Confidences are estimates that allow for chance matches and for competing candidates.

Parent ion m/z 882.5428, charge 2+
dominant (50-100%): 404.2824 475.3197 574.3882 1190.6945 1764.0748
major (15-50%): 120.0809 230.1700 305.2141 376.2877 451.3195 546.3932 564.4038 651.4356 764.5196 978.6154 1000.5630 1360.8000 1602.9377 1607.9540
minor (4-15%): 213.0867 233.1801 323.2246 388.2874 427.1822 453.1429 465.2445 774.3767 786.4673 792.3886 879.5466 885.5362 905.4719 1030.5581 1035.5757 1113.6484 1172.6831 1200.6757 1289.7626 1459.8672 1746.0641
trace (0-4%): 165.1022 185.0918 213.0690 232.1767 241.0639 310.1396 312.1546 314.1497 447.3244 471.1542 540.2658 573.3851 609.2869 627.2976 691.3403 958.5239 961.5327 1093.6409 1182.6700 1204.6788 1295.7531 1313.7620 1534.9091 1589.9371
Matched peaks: 451.3195 y1 | 564.4038 y2 | 651.4356 y3 | 764.5196 y4 | 879.5466 y5 | 978.6154 y6 | 1093.6409 y7 | 1190.6945 y8 | 1289.7626 y9 | 1360.8000 y10 | 404.2824 b1 | 475.3197 b2 | 574.3882 b3 | 786.4673 b5 | 885.5362 b6 | 1000.5630 b7 | 1113.6484 b8 | 1200.6757 b9 | 1313.7620 b10 | 1172.6831 y8-H2O | 1182.6700 b9-H2O | 1295.7531 b10-H2O | 376.2877 a1 | 447.3244 a2 | 546.3932 a3 | 1764.0748 p | 185.0918 int PD-CO | 213.0867 int PD | 312.1546 int VPD | 427.1822 int PDVD | 540.2658 int PDVDL | 627.2976 int PDVDLS | 305.2141 intact tag
Proposed peptides:
  (tmtpro)-VAVPDVDLSLK(tmtpro) (confidence 0.99)
Calculated monoisotopic mass: 1763.0690 Da
Cleavages seen: 10 of 10
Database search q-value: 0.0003
Precursor neutral mass: 1763.071 Da
Residues whose order the peaks leave open: none

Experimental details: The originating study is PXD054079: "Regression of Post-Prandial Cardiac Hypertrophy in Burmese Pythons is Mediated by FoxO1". Species of origin: Python bivittatus. Sample conditions: material: heart ventricle tissue; mixed: pooled feeding timepoints (TMT multiplex). Enzyme: trypsin. The peptides were measured on Q Exactive HF-X. Note that fragments of known charge are reported as if singly charged.